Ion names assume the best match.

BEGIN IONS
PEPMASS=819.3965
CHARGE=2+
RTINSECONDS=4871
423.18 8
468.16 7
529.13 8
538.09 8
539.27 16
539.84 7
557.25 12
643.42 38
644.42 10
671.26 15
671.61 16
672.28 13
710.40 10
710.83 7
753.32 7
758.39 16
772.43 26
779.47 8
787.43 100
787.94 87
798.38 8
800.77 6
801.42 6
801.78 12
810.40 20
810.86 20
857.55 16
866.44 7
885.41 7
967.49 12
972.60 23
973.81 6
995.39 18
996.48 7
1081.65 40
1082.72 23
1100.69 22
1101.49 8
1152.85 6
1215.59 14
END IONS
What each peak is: 643.42 is y7; 758.39 is y8 +D; 857.55 is y9 +V; 972.60 is y10 +D; 1100.69 is y11 +K; 1215.59 is y12 +D; 710.40 is y14^2 +GF; 423.18 is b4; 538.09 is b5 +D; 995.39 is b9; 753.32 is a7; 810.40 is precursor-18^2; 644.42 is y7 13C; 996.48 is b9 13C; 1101.49 is y11 13C
ID: M[Oxidation]AGFDKDVDAAAAALR
Assignment confidence: good
Modified residues: oxidation on M1 | Share of listed intensity explained: 32% | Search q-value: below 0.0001 | Source protein: Plasma membrane ATPase (AB1Y20_014485, A0AB34IDV0) | Protein positions: 375-390 | Measured neutral mass: 1636.778 Da

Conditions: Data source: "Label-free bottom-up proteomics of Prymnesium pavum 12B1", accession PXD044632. Biological source: Prymnesium parvum. Sample conditions: strain: 12B1; material: lyophilized cell pellet; extract: tryptic peptides (urea/SDS lysate). Enzyme used for proteolysis: trypsin. MS instrument: Orbitrap Fusion | fragmentation: CID. MS2 resolution: low (0.5 m/z tolerance).